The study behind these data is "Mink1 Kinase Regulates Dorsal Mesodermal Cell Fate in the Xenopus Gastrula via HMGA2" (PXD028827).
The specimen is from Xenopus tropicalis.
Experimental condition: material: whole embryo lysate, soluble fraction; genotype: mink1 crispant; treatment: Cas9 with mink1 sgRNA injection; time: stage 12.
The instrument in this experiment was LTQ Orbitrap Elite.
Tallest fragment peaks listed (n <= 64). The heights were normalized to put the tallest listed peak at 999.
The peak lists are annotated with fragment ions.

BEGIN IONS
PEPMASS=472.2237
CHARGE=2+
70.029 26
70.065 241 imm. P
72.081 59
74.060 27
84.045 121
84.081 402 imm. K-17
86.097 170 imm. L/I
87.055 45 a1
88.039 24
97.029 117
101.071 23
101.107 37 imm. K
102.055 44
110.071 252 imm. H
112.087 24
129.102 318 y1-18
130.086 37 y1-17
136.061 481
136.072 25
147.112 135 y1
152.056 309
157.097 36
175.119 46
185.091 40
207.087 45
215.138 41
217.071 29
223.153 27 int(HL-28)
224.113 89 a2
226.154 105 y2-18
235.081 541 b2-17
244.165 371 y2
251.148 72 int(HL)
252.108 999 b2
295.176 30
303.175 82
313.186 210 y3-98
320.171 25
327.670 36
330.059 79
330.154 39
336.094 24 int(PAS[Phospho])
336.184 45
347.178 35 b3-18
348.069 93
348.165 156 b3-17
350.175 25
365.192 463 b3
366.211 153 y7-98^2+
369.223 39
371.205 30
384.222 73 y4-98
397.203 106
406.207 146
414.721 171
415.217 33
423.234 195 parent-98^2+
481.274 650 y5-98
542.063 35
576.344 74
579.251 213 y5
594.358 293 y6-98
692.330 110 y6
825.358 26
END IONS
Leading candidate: NHLPAS[Phospho]PK
How sure: very strong
Not ruled out: none close
PTMs: phosphorylation on S6 | Calculated monoisotopic mass: 942.4324 Da | Precursor mass error: +0.4 ppm | Order taken from the database: N1-H2, P4-S6